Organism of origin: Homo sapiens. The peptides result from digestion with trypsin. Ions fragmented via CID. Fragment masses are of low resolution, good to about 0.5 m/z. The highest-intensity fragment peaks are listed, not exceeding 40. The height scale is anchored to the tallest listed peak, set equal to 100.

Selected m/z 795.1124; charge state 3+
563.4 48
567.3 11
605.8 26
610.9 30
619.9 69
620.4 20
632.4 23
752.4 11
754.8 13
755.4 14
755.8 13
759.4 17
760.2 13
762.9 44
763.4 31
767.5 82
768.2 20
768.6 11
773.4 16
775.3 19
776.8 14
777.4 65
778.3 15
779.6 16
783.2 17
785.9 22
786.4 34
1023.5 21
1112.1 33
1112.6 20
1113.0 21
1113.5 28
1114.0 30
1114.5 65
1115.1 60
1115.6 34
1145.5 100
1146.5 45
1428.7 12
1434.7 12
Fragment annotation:
ion	m/z
y6	775.3
y10	1145.5
y14(2+)	767.5
b5(2+)	563.4
b6(2+) +L	619.9
b9(2+) +PSS	755.4
y13-18	1428.7
y10+i	1146.5
First choice: (tmtpro)-K(tmtpro)LSSTLPSSVC(cam)QQPSR
Conf.: fairly high
Molecular formula: C89[13C]14H177N25[15N]4O32S
Theoretical neutral mass: 2382.3186 Da
Mass error: -1.4 ppm
Explained intensity: 33%
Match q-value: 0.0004
Protein match: Centrosomal protein of 152 kDa (CEP152, O94986)
Position in protein: 1673-1688
Species: Homo sapiens
Measured neutral mass: 2382.315 Da
Order not fixed by the main ion series: K1-L2, S3-T5, P7-S9, C11-R16